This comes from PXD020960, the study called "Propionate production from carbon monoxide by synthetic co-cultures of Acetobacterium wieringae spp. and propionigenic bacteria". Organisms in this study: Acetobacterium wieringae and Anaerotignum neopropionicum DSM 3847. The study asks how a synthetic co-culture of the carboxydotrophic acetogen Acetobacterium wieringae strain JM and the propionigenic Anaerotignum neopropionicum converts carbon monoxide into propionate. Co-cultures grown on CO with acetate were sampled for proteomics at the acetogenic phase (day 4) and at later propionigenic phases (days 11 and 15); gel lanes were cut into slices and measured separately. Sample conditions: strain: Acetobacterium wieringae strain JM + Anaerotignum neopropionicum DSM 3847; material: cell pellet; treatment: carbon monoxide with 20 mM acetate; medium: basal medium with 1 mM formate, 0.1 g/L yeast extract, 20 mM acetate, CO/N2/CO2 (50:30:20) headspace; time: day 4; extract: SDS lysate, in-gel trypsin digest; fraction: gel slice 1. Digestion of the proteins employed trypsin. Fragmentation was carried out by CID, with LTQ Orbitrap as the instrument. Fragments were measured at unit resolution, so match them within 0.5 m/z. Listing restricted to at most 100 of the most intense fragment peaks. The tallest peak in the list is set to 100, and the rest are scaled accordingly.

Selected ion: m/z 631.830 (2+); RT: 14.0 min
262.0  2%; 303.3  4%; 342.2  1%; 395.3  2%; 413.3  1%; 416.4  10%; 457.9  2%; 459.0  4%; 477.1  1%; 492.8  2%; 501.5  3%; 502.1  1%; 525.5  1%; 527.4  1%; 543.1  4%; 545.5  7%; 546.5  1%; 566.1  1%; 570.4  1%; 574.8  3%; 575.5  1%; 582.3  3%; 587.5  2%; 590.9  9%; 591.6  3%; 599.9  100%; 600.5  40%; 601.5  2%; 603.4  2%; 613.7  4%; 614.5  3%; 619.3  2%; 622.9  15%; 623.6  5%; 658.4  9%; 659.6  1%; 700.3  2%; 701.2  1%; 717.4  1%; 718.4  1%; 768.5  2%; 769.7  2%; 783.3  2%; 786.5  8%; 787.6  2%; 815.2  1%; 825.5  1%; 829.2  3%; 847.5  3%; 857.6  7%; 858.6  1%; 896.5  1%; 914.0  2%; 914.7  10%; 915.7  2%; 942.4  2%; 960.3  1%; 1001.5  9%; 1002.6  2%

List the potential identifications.
1. GGM(+15.99)SGAQLEIKR: very strong

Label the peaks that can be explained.
  622.9 precursor-18^2+
  416.4 y3
  914.7 y8
  1001.5 y9
  658.4 y5
  786.5 y6
  545.5 y4
  857.6 y7
  303.3 y2
  574.8 y10^2+
  501.5 y9^2+
  847.5 b9
  787.6 y6 isotope
  769.7 y6-17
  768.5 y6-18
  915.7 y8 isotope
  1002.6 y9 isotope
  659.6 y5 isotope
  546.5 y4 isotope
  858.6 y7 isotope

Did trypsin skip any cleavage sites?
n = 1; after K11.

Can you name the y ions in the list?
y2, y3, y4, y5, y6, y7, y8, y9 and y10.

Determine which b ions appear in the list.
b9.